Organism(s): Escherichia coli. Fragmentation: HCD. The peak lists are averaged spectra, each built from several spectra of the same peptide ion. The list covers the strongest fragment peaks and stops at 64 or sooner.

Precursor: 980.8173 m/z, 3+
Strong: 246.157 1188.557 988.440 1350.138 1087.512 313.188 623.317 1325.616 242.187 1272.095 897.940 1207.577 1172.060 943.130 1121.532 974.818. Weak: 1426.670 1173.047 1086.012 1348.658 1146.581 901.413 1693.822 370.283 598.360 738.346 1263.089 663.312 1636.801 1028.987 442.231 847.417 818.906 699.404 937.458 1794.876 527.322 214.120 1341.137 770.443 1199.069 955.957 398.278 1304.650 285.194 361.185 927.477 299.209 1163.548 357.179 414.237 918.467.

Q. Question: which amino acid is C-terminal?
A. Arginine, i.e. R.

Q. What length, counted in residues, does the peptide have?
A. It contains 27 residues.

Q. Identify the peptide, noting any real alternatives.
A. IKGVEATANFDTGPLTHTVSYDYVDAR 99%

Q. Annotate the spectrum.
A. y2 = 246.157, y10 = 1188.557, y8 = 988.440, y25++ = 1350.138, y9 = 1087.512, y5 = 623.317, y11 = 1325.616, b2 = 242.187, y23++ = 1272.095, y16++ = 897.940, y22++ = 1207.577, y21++ = 1172.060, y26+++ = 943.130, y20++ = 1121.532, precursor-H2O+++ = 974.818, y12 = 1426.670, y19++ = 1086.012, b11 = 1146.581, y7 = 901.413, y15 = 1693.822, a4 = 370.283, b6 = 598.360, y6 = 738.346, y23-H2O++ = 1263.089, y11++ = 663.312, y14 = 1636.801, y18++ = 1028.987, y15++ = 847.417, y14++ = 818.906, b7 = 699.404, y16 = 1794.876, b5 = 527.322, y25-H2O++ = 1341.137, b8 = 770.443, y22-NH3++ = 1199.069, b4 = 398.278, b13 = 1304.650, internal KGV = 285.194, y3 = 361.185, b18++ = 927.477, b3 = 299.209, y21-NH3++ = 1163.548, internal GVEA = 357.179, internal KGVE = 414.237, b18-H2O++ = 918.467